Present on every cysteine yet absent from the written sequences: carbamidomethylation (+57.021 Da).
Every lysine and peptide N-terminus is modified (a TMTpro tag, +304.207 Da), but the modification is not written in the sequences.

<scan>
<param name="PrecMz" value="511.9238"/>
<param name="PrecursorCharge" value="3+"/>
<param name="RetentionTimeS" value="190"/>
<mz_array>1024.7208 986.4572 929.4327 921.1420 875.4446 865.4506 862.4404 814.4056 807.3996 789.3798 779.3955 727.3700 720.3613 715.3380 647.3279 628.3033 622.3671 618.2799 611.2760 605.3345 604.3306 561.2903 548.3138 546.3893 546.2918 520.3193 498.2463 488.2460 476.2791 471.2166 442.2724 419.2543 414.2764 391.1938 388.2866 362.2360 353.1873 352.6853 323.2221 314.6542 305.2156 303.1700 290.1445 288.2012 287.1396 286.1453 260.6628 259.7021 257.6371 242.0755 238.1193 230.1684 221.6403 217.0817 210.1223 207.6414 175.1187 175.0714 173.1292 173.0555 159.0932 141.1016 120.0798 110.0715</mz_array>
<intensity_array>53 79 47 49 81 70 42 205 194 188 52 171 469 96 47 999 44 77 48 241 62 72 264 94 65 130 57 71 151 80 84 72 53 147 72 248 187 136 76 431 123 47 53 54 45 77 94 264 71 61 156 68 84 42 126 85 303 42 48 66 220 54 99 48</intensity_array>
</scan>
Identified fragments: 628.3033 -> y6; 720.3613 -> b4; 314.6542 -> y6 2+; 175.1187 -> y1; 548.3138 -> b2; 362.2360 -> b1; 605.3345 -> b3; 159.0932 -> immonium W; 814.4056 -> y8; 807.3996 -> b5; 789.3798 -> b5-H2O; 727.3700 -> y7; 238.1193 -> internal-GT(-h2o)P; 391.1938 -> y3; 520.3193 -> a2; 305.2156 -> whole tag; 471.2166 -> y4-NH3; 986.4572 -> y10; 286.1453 -> y5 2+; 488.2460 -> y4; 173.0555 -> internal-GD; 779.3955 -> a5; 611.2760 -> y6-NH3; 929.4327 -> y9; 217.0817 -> internal-SE
Putative peptide: GWGDSVGT(-h2o)PSER
Assignment confidence: fairly high, 90%
Modified residues: dehydration on T8 | Molecular formula: C60[13C]7H101N17[15N]2O22 | Calculated monoisotopic mass: 1532.7544 Da | Error: -3.2 ppm | Bonds covered: 10 of 11 | Source protein: Lysophosphatidylserine lipase ABHD12 (ABHD12, Q8N2K0) | Taxon: Homo sapiens | Observed mass: 1532.750 Da | Stretches of unproven order: S10-E11

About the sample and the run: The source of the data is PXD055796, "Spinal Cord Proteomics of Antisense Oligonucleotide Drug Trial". Sample origin: Homo sapiens. The sample: run type: fraction series; material: spinal cord tissue; extract: high-pH reversed-phase peptide fraction; fraction: 56. Proteolytic enzyme: trypsin. How were the spectra acquired? On Orbitrap Astral, using HCD.